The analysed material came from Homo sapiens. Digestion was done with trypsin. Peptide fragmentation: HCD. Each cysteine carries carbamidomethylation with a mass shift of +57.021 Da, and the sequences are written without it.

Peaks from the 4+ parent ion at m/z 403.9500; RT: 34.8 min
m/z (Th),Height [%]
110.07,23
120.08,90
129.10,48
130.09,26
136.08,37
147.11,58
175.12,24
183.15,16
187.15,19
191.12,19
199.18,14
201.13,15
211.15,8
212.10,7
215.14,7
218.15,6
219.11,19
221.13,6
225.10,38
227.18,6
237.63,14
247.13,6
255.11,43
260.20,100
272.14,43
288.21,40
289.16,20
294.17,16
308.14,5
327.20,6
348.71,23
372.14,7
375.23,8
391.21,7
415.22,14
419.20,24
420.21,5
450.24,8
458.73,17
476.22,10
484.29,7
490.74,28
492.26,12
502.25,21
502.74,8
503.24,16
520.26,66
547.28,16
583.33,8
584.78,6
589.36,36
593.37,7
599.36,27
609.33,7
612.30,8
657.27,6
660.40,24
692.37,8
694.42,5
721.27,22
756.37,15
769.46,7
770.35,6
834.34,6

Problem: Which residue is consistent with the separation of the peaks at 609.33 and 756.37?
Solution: The peaks are 147.04 apart, matching methionine (M) with oxidation with residue mass 147.04.

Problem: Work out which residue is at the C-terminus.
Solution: Lysine (K)

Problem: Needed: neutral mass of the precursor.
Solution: Neutral mass = 4 × (m/z − 1.00728) = 1611.771 Da.

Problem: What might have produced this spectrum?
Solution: DRFTISHM[Oxidation]YADIK
Assignment confidence: 0.90
Next best: none

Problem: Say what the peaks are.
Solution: 110.07 is H immonium | 120.08 is F immonium | 129.10 is y1-H2O+ | 130.09 is y1-NH3+ | 136.08 is Y immonium | 147.11 is y1+ | 187.15 is internal TI-CO | 201.13 is internal IS | 215.14 is internal TI | 225.10 is internal SH | 255.11 is b2-NH3+ | 260.20 is y2+ | 272.14 is b2+ | 372.14 is internal SHM[Oxidation] | 375.23 is y3+ | 391.21 is a3+ | 419.20 is b3+ | 420.21 is b7-H2O++ | 458.73 is y8-CH4SO++ | 490.74 is y8++ | 492.26 is a4+ | 502.25 is b4-H2O+ | 502.74 is b8++ | 520.26 is b4+ | 547.28 is y9++ | 609.33 is y5+ | 692.37 is y6-CH4SO+ | 756.37 is y6+

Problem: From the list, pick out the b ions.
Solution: b2, b3, b4 and b8.

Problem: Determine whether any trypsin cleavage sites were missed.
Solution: Yes: after R2 (1 in all).

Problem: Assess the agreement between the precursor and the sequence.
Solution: -0.4 ppm, based on a calculated m/z of 403.9502.

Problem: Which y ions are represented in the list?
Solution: y1, y2, y3, y5, y6, y8 and y9.